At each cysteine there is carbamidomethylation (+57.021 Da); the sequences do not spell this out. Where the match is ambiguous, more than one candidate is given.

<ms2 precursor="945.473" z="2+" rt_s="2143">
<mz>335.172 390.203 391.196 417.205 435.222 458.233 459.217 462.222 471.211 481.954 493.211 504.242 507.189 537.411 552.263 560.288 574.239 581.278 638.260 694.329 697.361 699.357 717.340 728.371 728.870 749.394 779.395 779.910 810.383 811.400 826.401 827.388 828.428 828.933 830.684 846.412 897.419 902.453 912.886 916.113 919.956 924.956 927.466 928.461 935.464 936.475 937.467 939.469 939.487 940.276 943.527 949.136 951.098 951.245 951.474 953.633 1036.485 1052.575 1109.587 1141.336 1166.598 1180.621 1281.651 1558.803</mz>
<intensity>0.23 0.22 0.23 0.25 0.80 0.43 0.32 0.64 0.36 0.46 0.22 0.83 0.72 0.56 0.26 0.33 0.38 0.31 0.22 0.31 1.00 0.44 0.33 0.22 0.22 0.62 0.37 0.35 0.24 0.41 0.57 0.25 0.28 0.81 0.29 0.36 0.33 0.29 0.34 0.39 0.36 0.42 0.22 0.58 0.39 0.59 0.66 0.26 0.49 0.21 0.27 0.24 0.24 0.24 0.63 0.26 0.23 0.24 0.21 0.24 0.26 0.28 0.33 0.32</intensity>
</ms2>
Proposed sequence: SFVTSSTQILEHQDAVK (probable, 90%)
Molecular formula: C82H132N22O29 | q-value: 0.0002 | Precursor neutral mass: 1888.931 Da | Order not fixed by the main ion series: S1-F2, V3-T4, S5-T7, H12-K17
Peak annotations: 435.22 = b4, 504.24 = b5-H2O, 697.36 = y6, 728.37 = y13++, 728.87 = y13++ isotope, 826.40 = y7, 828.43 = y15++, 936.48 = parent-H2O++, 939.49 = y8, 951.47 = b9, 1052.58 = y9, 1180.62 = y10

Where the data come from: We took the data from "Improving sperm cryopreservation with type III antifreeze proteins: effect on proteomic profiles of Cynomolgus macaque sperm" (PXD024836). Conditions of this sample: organism: Macaca fascicularis; material: sperm. Protease used: trypsin. Instrument: timsTOF Pro.